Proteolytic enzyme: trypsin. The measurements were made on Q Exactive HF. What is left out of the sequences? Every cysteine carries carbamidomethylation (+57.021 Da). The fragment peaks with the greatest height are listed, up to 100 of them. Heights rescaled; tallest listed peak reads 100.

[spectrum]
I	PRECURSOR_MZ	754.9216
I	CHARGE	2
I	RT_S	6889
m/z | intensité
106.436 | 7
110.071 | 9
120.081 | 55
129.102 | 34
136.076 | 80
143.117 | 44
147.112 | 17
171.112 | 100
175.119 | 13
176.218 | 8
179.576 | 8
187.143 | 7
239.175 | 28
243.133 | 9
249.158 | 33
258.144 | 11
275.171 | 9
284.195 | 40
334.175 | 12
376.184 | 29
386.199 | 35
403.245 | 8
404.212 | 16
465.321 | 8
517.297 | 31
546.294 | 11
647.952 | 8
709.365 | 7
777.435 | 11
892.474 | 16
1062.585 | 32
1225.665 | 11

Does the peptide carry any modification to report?
Modifications to report: none.

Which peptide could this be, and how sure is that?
{"VALYGIDFLIQEK": "confident, 99%"}

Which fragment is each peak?
120.081: immonium F, 129.102: y1-H2O+, 136.076: immonium Y, 143.117: a2+, 147.112: y1+, 171.112: b2+, 258.144: y2-H2O+, 284.195: b3+, 334.175: int. LYG, 376.184: int. IDF, 386.199: y3-H2O+, 404.212: y3+, 517.297: y4+, 892.474: y7+, 1062.585: y9+

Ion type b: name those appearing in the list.
b2 and b3.